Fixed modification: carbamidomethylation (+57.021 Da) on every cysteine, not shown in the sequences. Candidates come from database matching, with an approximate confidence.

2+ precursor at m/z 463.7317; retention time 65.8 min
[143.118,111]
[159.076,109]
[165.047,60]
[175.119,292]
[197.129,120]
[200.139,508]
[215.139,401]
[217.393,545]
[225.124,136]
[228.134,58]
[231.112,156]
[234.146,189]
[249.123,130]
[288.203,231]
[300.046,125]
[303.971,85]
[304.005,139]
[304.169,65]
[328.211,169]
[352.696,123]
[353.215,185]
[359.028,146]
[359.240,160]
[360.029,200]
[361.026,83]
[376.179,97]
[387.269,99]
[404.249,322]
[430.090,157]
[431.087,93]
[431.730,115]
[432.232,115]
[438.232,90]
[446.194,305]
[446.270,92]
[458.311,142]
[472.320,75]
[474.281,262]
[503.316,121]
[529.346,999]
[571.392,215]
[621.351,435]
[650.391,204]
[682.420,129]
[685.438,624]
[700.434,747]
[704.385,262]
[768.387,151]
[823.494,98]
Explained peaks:
159.076,b2
175.119,y1
288.203,y2
376.179,y5-NH3++
431.730,p-CH4SO++
432.232,p-CH4SO++ iso1
474.281,y3
621.351,y4
704.385,y5-CH4SO
768.387,y5
What it could be:
- SAM(ox)FWLR: almost certain
Mods: oxidation on M3
Molecular formula: C43H63N11O10S
Theoretical neutral mass: 925.4480 Da
Mass error: +0.9 ppm
Intensity explained: 20%
Backbone bonds with an ion: 5 of 6
Protein: Mitochondrial-processing peptidase subunit beta (uqcrc1, Q6PBH6)
Protein's organism: Danio rerio
Observed mass: 925.449 Da
Stretches of unproven order: S1-A2

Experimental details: Derived from Danio rerio. Sample details: material: photoreceptor outer segments (retina); genotype: bbs1 knockout; time: adult, 5 months; extract: sucrose gradient enriched outer segments. Digested with trypsin. MS instrument: Q Exactive HF | fragmentation: HCD.